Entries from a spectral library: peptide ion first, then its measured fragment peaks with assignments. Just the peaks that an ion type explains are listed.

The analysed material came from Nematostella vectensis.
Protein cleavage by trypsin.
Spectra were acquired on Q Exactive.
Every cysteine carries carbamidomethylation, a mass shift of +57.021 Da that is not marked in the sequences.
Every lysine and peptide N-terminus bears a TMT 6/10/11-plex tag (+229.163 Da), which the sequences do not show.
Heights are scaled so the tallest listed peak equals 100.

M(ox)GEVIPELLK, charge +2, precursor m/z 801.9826
102.0550 [5] "imm. E"
230.1693 [100] "tag ion"
376.2742 [61] "y1"
377.2042 [4] "b1"
489.3575 [14] "y2"
499.2693 [31] "b3-64"
563.2672 [11] "b3"
598.3373 [38] "b4-64"
602.4404 [12] "y3"
662.3359 [16] "b4"
711.4204 [41] "b5-64"
769.9787 [34] "precursor-64(2+)"
775.4169 [8] "b5"
828.5352 [62] "y5"
937.5142 [6] "b7-64"
941.6186 [12] "y6"
1040.6851 [5] "y7"
How sure: 99%